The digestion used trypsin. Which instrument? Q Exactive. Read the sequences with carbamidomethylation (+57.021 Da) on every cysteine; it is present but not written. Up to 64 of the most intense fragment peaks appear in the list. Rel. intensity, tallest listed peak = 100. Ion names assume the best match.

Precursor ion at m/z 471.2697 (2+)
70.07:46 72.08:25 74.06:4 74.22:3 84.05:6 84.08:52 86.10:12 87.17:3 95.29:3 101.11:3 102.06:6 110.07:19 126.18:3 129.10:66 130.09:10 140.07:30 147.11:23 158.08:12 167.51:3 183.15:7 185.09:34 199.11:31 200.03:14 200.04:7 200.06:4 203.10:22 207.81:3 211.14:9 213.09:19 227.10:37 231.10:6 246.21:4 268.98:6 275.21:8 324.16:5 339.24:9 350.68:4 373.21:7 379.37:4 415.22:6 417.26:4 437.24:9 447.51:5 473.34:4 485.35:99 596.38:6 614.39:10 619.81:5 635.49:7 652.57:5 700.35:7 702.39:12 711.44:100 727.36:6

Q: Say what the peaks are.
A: {"y1+ +K": 147.11, "y2+ +K": 275.21, "y4+ +PI": 485.35, "y5+ +E": 614.39, "y6+ +P": 711.44, "b2+ +ET": 231.10, "y1-H2O+": 129.10, "y1-NH3+": 130.09, "y5-H2O+": 596.38, "b2-H2O+": 213.09, "a1+": 102.06, "a2+": 203.10, "PI-CO internal": 183.15, "TP internal": 199.11, "PI internal": 211.14, "PE internal": 227.10, "PEP internal": 324.16, "PIK internal": 339.24, "PEPI internal": 437.24, "immonium P": 70.07, "immonium T": 74.06, "immonium E-H2O": 84.05, "immonium K-NH3": 84.08, "immonium L/I": 86.10, "immonium K": 101.11}

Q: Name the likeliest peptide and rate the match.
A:
- ETPEPIKK - confident, 99%

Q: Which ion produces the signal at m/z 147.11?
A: The signal at m/z 147.11 corresponds to y1+, namely the last residue (K), charge 1+.